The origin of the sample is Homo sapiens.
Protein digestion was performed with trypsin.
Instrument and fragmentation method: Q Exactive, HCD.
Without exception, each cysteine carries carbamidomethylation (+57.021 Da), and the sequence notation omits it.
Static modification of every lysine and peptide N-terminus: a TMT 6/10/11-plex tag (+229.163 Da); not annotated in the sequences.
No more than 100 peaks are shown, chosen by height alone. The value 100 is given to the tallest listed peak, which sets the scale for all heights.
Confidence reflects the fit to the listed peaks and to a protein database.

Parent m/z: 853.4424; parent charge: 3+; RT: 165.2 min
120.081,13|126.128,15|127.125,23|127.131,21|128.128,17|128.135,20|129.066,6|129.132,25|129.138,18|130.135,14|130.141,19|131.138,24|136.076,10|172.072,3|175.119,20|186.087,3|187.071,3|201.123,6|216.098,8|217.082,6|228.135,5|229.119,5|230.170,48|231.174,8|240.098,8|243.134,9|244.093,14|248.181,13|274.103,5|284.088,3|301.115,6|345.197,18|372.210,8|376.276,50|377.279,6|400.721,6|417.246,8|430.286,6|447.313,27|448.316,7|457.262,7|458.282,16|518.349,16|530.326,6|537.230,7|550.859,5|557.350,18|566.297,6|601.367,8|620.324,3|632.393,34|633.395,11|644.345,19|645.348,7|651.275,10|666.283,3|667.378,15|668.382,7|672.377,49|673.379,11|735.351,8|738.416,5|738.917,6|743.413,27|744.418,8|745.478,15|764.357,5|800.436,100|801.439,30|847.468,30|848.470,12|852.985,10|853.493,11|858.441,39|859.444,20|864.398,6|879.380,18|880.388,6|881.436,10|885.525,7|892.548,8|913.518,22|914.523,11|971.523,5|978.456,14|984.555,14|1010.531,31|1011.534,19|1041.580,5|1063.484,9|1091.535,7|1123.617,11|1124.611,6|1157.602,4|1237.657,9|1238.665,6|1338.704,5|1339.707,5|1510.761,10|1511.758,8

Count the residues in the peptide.
The peptide has 21 residues.

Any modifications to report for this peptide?
Yes. The peptide carries the following: oxidation on M16.

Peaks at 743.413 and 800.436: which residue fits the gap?
That is a gap of 57.023, so it matches glycine (G) (residue mass 57.021).

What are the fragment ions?
| m/z | ion |
|---|---|
| 175.12 | y1+ |
| 417.25 | y3+ |
| 530.33 | y4+ |
| 601.37 | y5+ |
| 345.20 | b1+ |
| 458.28 | b2+ |
| 557.35 | b3+ |
| 672.38 | b4+ |
| 743.41 | b5+ |
| 800.44 | b6+ |
| 913.52 | b7+ |
| 984.56 | b8+ |
| 1041.58 | b9+ |
| 847.47 | y7-CH4SO+ |
| 1010.53 | y8-CH4SO+ |
| 1123.62 | y9-CH4SO+ |
| 1237.66 | y10-CH4SO+ |
| 1338.70 | y11-CH4SO+ |
| 1510.76 | y13-CH4SO+ |
| 430.29 | a2+ |
| 885.53 | a7+ |
| 244.09 | int(DAG) |
| 274.10 | int(GDT) |
| 136.08 | immonium Y |
| 230.17 | cleaved tag |
| 126.13 | tag reporter |
| 127.13 | tag reporter |
| 127.13 | tag reporter |
| 128.13 | tag reporter |
| 128.14 | tag reporter |
| 129.13 | tag reporter |
| 129.14 | tag reporter |
| 130.14 | tag reporter |
| 130.14 | tag reporter |
| 131.14 | tag reporter |
| 231.17 | cleaved tag iso1 |
| 673.38 | b4+ iso1 |
| 744.42 | b5+ iso1 |
| 801.44 | b6+ iso1 |
| 848.47 | y7-CH4SO+ iso1 |
| 914.52 | b7+ iso1 |
| 1011.53 | y8-CH4SO+ iso1 |
| 1124.61 | y9-CH4SO+ iso1 |
| 1238.67 | y10-CH4SO+ iso1 |
| 1339.71 | y11-CH4SO+ iso1 |
| 1511.76 | y13-CH4SO+ iso1 |

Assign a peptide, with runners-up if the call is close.
DIVDAGLAGDTNLYYM(+15.99)ALIER
Posterior probability: 0.99
Next best: none in contention

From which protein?
THO complex subunit 5 (THOC5, Q13769), residues 538 to 558.